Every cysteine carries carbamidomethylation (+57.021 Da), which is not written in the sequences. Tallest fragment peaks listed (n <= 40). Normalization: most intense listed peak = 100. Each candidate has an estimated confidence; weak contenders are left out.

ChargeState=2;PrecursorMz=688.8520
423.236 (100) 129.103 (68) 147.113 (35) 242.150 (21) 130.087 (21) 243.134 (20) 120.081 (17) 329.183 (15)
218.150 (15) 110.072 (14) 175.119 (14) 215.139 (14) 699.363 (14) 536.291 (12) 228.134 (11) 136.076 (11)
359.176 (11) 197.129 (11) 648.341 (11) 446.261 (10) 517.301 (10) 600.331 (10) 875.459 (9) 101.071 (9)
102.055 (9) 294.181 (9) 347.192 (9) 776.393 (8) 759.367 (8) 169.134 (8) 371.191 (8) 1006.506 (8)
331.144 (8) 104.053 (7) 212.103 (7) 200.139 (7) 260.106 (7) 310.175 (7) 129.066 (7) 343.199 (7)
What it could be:
- GALEMVQMAVEAK, secure, 99%
Mods: none | Formula: C58H101N15O19S2 | Error: +4.0 ppm | Explained intensity: 53% | Backbone bonds with an ion: 11 of 12 | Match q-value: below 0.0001 | Species: Felis catus | Residues the ladder does not order: G1-A2
Interpreted peaks:
101.071: a2
102.055: Imm-E
104.053: Imm-M
129.066: b2
129.103: y1-H2O
130.087: y1-NH3
147.113: y1
200.139: y2-H2O
218.150: y2
242.150: b3
329.183: y3-H2O
331.144: internal QMA
343.199: a4
347.192: y3
359.176: internal MVQ
371.191: b4
446.261: y4
517.301: y5
648.341: y6
759.367: y7-NH3
776.393: y7
875.459: y8
1006.506: y9

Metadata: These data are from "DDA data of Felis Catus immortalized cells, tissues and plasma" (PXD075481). This sample is of Felis catus origin. Experimental condition: material: brain tissue; health: healthy. Enzyme: trypsin. Precursors were fragmented using HCD; instrument: Q Exactive HF.